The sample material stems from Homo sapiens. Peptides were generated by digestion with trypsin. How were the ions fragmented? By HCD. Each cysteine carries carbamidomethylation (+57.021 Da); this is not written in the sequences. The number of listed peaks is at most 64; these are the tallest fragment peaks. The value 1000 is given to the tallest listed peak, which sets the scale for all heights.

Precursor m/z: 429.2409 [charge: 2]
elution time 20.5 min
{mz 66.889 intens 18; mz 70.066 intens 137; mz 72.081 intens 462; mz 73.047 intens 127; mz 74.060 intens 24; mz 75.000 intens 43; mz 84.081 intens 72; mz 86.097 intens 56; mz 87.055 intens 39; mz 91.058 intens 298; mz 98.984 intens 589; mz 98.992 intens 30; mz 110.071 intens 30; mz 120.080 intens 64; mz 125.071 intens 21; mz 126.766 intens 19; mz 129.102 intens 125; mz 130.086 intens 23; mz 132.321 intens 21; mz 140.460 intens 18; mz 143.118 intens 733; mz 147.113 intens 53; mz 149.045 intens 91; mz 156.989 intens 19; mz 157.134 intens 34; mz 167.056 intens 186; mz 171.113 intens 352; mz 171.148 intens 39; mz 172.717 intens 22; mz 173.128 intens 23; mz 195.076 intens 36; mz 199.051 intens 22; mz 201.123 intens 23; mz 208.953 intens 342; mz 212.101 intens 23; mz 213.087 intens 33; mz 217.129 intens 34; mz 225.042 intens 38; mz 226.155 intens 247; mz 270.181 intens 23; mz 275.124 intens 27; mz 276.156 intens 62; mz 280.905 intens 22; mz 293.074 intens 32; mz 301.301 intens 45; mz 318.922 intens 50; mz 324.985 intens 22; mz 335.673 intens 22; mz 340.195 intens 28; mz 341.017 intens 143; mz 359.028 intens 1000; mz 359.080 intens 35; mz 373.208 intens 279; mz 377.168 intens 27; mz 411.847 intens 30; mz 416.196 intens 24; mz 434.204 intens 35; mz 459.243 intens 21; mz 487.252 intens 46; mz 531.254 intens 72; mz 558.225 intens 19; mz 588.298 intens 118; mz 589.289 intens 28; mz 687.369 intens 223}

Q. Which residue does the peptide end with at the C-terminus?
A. E, glutamate.

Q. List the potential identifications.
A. AVVTNPKE (prob. 0.98)

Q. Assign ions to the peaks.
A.
70.066 → imm. P
72.081 → imm. V
74.060 → imm. T
84.081 → imm. K-NH3
87.055 → imm. N
143.118 → a2
171.113 → b2
270.181 → b3
276.156 → y2
335.673 → y6-NH3++
340.195 → int NPK
373.208 → y3
487.252 → y4
588.298 → y5
687.369 → y6

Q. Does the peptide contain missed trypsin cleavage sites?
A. 1, C-terminal to K7.

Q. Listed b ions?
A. b2 and b3.

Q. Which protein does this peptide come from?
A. Transthyretin (TTR, P02766), residues 140 to 147.

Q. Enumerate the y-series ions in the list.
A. y2, y3, y4, y5 and y6.